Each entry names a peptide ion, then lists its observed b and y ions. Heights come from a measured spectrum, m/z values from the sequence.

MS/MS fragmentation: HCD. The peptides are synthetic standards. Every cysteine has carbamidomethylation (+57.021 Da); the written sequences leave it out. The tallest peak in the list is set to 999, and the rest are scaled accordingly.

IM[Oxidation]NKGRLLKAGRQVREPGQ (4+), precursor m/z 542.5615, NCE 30
* 555.660 (214) <y15 3+>
* 598.359 (143) <y16 3+>
* 613.342 (71) <y11 2+>
* 636.373 (999) <y17 3+>
* 685.385 (714) <y18 3+>

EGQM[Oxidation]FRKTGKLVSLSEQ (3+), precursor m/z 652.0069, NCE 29
* 147.076 (999) <y1>
* 187.071 (10) <b2>
* 276.119 (80) <y2>
* 315.130 (40) <b3>
* 363.151 (70) <y3>
* 462.165 (20) <b4>
* 590.301 (40) <b10 2+>
* 646.843 (40) <b11 2+>
* 696.377 (160) <b12 2+>
* 739.893 (110) <b13 2+>
* 746.928 (50) <y13 2+>
* 775.420 (30) <y7>
* 796.435 (270) <b14 2+>
* 820.445 (30) <y14 2+>
* 839.951 (330) <b15 2+>
* 893.430 (20) <b7>
* 904.472 (480) <b16 2+>
* 912.985 (20) <y16 2+>

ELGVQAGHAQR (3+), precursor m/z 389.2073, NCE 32
* 175.119 (416) <y1>
* 243.134 (42) <b2>
* 256.140 (458) <y4 2+>
* 284.651 (312) <y5 2+>
* 300.155 (42) <b3>
* 303.178 (312) <y2>
* 320.170 (395) <y6 2+>
* 374.215 (916) <y3>
* 384.199 (187) <y7 2+>
* 433.733 (83) <y8 2+>
* 462.244 (208) <y9 2+>
* 511.274 (291) <y4>
* 568.295 (999) <y5>
* 639.332 (978) <y6>
* 767.391 (395) <y7>

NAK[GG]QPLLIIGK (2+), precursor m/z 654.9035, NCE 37
* 147.113 (120) <y1>
* 186.087 (90) <b2>
* 204.134 (649) <y2>
* 317.218 (539) <y3>
* 428.225 (470) <b3>
* 430.302 (290) <y4>
* 440.256 (20) <b7 2+>
* 543.386 (140) <y5>
* 556.284 (90) <b4>
* 562.364 (60) <y9 2+>
* 656.471 (40) <y6>
* 753.523 (999) <y7>
* 766.421 (30) <b6>
* 879.505 (100) <b7>
* 881.582 (180) <y8>
* 992.589 (50) <b8>
* 1123.720 (70) <y9>

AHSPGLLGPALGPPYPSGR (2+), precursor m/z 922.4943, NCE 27
* 175.119 (60) <y1>
* 209.103 (749) <b2>
* 296.135 (999) <b3>
* 416.225 (190) <y4>
* 563.294 (210) <b6>
* 676.378 (240) <b7>
* 733.399 (80) <b8>
* 773.394 (270) <y7>
* 774.930 (579) <y16 2+>
* 818.446 (410) <y17 2+>
* 830.416 (300) <y8>
* 886.976 (120) <y18 2+>
* 901.489 (90) <b10>
* 943.500 (80) <y9>
* 1014.573 (140) <b11>
* 1071.595 (70) <b12>
* 1111.589 (320) <y11>
* 1168.611 (679) <y12>
* 1281.695 (310) <y13>
* 1428.763 (40) <b15>
* 1451.801 (60) <y15>
* 1548.853 (819) <y16>
* 1635.885 (280) <y17>